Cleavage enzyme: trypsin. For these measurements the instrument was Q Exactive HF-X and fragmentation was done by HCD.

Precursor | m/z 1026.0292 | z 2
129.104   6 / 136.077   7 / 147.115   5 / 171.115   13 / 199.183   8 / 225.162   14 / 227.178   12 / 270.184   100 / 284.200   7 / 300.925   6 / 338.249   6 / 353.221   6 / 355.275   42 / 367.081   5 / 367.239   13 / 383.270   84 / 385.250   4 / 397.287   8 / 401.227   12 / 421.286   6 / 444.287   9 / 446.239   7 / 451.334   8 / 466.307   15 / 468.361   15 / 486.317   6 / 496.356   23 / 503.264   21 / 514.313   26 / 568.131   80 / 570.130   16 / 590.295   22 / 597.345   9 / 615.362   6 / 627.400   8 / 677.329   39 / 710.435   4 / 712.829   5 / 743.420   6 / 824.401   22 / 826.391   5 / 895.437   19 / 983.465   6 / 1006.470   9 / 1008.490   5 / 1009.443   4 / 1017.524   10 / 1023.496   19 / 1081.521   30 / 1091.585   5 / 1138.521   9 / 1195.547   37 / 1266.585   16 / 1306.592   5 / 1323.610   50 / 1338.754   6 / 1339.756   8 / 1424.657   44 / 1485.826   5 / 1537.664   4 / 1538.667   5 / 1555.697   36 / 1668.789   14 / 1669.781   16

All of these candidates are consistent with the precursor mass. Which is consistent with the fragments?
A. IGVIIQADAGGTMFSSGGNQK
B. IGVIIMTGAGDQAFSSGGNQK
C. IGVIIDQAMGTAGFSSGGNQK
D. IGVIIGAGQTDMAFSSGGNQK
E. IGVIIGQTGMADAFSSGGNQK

Candidate B, IGVIIMTGAGDQAFSSGGNQK.

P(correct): 0.99
Assigned peaks:
- 129.104: y1-H2O
- 147.115: y1
- 171.115: b2
- 199.183: internal-II-CO
- 227.178: internal-II
- 270.184: b3
- 355.275: a4
- 383.270: b4
- 446.239: y4
- 468.361: a5
- 496.356: b5
- 503.264: y5
- 590.295: y6
- 627.400: b6
- 677.329: y7
- 710.435: b7-H2O
- 712.829: y15^2
- 824.401: y8
- 826.391: y17-NH3^2
- 895.437: y9
- 1006.470: y10-NH3
- 1017.524: p-NH3^2
- 1023.496: y10
- 1138.521: y11
- 1195.547: y12
- 1266.585: y13
- 1306.592: y14-NH3
- 1323.610: y14
- 1424.657: y15
- 1538.667: y16-NH3
- 1555.697: y16
- 1668.789: y17
- 1669.781: y17 M+1